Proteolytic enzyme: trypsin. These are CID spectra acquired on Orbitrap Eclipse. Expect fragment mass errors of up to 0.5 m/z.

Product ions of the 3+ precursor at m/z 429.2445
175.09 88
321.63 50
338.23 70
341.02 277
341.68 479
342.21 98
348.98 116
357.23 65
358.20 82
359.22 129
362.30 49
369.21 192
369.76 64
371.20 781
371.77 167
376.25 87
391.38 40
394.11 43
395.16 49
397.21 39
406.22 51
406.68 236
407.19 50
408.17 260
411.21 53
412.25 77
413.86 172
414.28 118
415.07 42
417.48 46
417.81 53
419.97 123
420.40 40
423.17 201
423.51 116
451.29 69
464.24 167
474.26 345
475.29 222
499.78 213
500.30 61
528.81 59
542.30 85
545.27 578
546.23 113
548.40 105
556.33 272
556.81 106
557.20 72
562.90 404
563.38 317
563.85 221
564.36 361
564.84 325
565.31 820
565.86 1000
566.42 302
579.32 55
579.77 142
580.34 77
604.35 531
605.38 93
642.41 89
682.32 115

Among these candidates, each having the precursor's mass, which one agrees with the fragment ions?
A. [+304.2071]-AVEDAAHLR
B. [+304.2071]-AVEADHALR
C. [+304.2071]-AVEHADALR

Option: C; peptide: [+304.2071]-AVEHADALR.

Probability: 99%
Assigned peaks: 175.09 = y1, 359.22 = y3, 474.26 = y4, 545.27 = y5, 682.32 = y6, 341.68 = y6++, 406.22 = y7++, 376.25 = b1, 604.35 = b3, 371.20 = b4++, 464.24 = b6++, 499.78 = b7++, 556.33 = b8++, 423.51 = precursor-H2O+++, 546.23 = y5 iso1, 605.38 = b3 iso1